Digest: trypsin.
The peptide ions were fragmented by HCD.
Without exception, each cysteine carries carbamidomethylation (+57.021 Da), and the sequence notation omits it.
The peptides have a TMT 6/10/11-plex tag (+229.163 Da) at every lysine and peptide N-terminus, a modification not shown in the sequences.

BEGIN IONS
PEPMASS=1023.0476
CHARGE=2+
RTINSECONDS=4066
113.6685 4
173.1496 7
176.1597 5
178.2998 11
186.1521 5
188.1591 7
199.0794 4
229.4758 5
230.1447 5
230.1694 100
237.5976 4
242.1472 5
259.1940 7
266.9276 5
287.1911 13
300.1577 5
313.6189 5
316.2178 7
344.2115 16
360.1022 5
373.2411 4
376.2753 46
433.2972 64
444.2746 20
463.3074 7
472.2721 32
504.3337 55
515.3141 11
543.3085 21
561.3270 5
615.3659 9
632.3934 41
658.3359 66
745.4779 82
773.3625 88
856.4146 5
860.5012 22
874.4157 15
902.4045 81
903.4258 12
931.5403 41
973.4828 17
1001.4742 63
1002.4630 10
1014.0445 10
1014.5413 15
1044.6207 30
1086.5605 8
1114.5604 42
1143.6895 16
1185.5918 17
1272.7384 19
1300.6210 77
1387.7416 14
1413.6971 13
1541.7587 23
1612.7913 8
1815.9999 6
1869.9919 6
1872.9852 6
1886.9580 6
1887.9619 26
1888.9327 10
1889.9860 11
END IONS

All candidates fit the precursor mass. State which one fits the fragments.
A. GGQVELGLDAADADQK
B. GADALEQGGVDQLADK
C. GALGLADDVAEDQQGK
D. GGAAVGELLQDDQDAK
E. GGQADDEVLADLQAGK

Result: E, GGQADDEVLADLQAGK.

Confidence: very strong, 99%
Fragment matches:
230.17  tag ion
259.19  a1
287.19  b1
300.16  internal LAD
316.22  a2
344.21  b2
360.10  internal DDE
376.28  y1
433.30  y2
444.27  a3
472.27  b3
504.33  y3
515.31  a4
543.31  b4
615.37  y4-NH3
632.39  y4
658.34  b5
745.48  y5
773.36  b6
860.50  y6
874.42  a7
902.40  b7
931.54  y7
973.48  a8
1001.47  b8
1014.04  prec-H2O++
1014.54  prec-NH3++
1044.62  y8
1086.56  a9
1114.56  b9
1143.69  y9
1185.59  b10
1272.74  y10
1300.62  b11
1413.70  b12
1541.76  b13
1612.79  b14